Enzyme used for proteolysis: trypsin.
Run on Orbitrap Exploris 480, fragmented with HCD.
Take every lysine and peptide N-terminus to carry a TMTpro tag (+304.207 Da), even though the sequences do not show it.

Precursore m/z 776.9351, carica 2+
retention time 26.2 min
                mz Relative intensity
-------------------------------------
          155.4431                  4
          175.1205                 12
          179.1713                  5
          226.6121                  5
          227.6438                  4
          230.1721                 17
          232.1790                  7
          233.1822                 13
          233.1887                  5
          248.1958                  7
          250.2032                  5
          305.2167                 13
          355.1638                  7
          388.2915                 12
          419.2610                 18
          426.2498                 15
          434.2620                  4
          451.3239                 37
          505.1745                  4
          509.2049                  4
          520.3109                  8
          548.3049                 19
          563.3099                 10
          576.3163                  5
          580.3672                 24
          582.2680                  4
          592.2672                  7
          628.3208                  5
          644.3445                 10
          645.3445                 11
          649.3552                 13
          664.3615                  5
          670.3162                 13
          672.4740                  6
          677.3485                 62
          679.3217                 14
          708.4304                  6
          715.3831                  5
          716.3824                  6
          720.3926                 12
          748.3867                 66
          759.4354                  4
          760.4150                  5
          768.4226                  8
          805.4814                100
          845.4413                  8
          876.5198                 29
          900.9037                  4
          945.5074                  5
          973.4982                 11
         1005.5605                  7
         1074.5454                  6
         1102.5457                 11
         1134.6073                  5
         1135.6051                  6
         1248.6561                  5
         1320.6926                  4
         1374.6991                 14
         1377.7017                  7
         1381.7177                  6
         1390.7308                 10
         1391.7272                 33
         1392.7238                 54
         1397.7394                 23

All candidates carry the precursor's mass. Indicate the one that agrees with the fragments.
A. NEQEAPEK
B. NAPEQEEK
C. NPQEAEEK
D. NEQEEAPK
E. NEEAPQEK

E, sequence NEEAPQEK. The b and y ion matches total 8 for A, 7 for B, 6 for C, 6 for D and 14 for E.

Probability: 0.99
Peak identities:
y4: 805.4814
b4: 748.3867
b3: 677.3485
y1: 451.3239
y5: 876.5198
y2: 580.3672
b2: 548.3049
b1: 419.2610
a3: 649.3552
cleaved tag: 305.2167
a4: 720.3926
b6: 973.4982
b7: 1102.5457
precursor-NH3 2+: 768.4226
a2: 520.3109
b5: 845.4413
internal PQE: 355.1638
y6: 1005.5605
y3: 708.4304
y7 iso1: 1135.6051
a7: 1074.5454
y7: 1134.6073
a6: 945.5074